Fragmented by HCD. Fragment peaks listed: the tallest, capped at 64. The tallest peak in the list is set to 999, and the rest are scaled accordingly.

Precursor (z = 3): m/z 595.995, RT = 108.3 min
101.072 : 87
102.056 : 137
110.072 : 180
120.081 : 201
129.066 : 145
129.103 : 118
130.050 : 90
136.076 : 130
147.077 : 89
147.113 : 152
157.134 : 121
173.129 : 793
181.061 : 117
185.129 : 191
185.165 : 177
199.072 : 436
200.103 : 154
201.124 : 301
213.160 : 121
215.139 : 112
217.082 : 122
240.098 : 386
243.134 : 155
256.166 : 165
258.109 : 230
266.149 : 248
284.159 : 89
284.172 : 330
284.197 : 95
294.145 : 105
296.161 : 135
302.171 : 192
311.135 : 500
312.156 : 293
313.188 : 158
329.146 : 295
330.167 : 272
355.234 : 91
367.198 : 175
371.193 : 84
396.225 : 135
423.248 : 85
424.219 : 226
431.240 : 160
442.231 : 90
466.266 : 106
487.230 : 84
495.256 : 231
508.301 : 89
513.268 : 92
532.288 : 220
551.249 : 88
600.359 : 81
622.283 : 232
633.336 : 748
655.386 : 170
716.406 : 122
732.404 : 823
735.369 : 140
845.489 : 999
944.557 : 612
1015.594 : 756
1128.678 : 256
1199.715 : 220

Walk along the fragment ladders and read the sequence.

A precursor at m/z 595.995 with charge 3+ means a neutral mass of 1784.963 Da.

y fragments, read from the C-terminus, starting with one water and one proton (19.018):
y1 147.113: +128.095 = K
y2 284.172: +137.059 = H
y3 431.240: +147.068 = F
y4 532.288: +101.048 = T
y5 633.336: +101.048 = T
y6 732.404: +99.068 = V
y7 845.489: +113.085 = L/I
y8 944.557: +99.068 = V
y9 1015.594: +71.037 = A
y10 1128.678: +113.084 = L/I
y11 1199.715: +71.037 = A
Going from the last y ion to the whole peptide (MH+): 586.26 = a gap, left open

Beginning at a proton (1.007), read the b ions from the N-terminus:
b1 130.050: +129.043 = perhaps E
b2 217.082: +87.032 = S
b3 330.167: +113.085 = L/I

Across the two ladders, b 330.167 to the complement of y 1199.715: 257.10 = a mass that would fit C(+57.02) + P, or E + Q

Partial sequence: [129.043 Da]SL[257.10 Da]ALAVLVTTFHK. L is written for L/I.

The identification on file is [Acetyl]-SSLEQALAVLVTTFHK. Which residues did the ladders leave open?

[Acetyl]-S accounts for the 129.043 gap (calc. 129.043).
EQ accounts for the 257.10 gap (calc. 257.101).
Its calculated mass is 1784.967 Da, and the precursor gives 1784.963.

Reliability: 0.99
Ion assignments:
y1+	147.113
y2+	284.172
y3+	431.240
y4+	532.288
y5+	633.336
y6+	732.404
y7+	845.489
y7++	423.248
y8+	944.557
y9+	1015.594
y9++	508.301
y10+	1128.678
y11+	1199.715
y11++	600.359
b1+	130.050
b2+	217.082
b3+	330.167
y1-H2O+	129.103
y12-H2O++	655.386
b2-H2O+	199.072
b3-H2O+	312.156
a1+	102.056
a3+	302.171
AL-CO internal	157.134
SL-CO internal	173.129
AL internal	185.129
VL-CO internal	185.165
QA internal	200.103
SL internal	201.124
VL internal	213.160
LE-CO internal	215.139
EQ-H2O internal	240.098
LE internal	243.134
ALA internal	256.166
EQ internal	258.109
LAV internal	284.197
EQA-H2O internal	311.135
QAL internal	313.188
EQA internal	329.146
ALAV internal	355.234
LEQ internal	371.193
LEQA internal	442.231
TTFH internal	487.230
immonium Q	101.072
immonium H	110.072
immonium F	120.081